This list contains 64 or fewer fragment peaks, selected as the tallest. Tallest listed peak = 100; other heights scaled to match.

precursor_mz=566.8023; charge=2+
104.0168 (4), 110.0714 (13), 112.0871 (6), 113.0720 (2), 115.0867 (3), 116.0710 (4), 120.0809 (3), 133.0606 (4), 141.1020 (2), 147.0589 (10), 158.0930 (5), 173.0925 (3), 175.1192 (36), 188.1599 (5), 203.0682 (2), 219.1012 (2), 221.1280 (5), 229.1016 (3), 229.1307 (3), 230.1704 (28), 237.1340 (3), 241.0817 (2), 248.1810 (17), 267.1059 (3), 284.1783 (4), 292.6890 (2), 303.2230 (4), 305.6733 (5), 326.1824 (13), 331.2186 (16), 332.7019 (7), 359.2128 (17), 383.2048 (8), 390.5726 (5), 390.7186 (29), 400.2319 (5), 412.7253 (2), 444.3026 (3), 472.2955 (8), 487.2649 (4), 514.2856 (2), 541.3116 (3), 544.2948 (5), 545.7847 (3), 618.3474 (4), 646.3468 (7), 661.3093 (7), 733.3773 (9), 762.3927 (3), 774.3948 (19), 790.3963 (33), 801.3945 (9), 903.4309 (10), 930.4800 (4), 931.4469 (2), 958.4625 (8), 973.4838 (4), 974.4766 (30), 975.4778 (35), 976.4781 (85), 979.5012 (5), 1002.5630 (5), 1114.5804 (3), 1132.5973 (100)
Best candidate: [TMT6plex]-ELC[Propionamide]SGPAR (99%)
Modifications: a TMT 6/10/11-plex tag on the N-terminus and propionamide on C3
Calculated monoisotopic mass: 1131.5909 Da
Intensity explained: 48%
Bond coverage: 6 of 7
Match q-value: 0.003
Protein's organism: Mus musculus
Measured neutral mass: 1131.590 Da
Stretches of unproven order: P6-A7
Labelled peaks: 112.0871 (immonium R-NH3) | 158.0930 (y1-NH3) | 175.1192 (y1) | 229.1307 (y2-NH3) | 230.1704 (cleaved tag) | 326.1824 (y3-NH3) | 331.2186 (a1) | 359.2128 (b1) | 383.2048 (y4-NH3) | 400.2319 (y4) | 444.3026 (a2) | 472.2955 (b2) | 487.2649 (y5) | 618.3474 (a3) | 646.3468 (b3) | 661.3093 (y6) | 733.3773 (b4) | 774.3948 (y7) | 790.3963 (b5) | 1132.5973 (parent)

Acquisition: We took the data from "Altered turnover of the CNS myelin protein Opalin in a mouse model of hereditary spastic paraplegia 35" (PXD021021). The sample derives from Mus musculus. The sample: material: brain myelin; mixed conditions: wild type and FA2H knockout at 6, 13 and 17 months. The proteins had been digested by trypsin. MS instrument: LTQ Orbitrap Velos. Note that fragments of known charge are reported as if singly charged.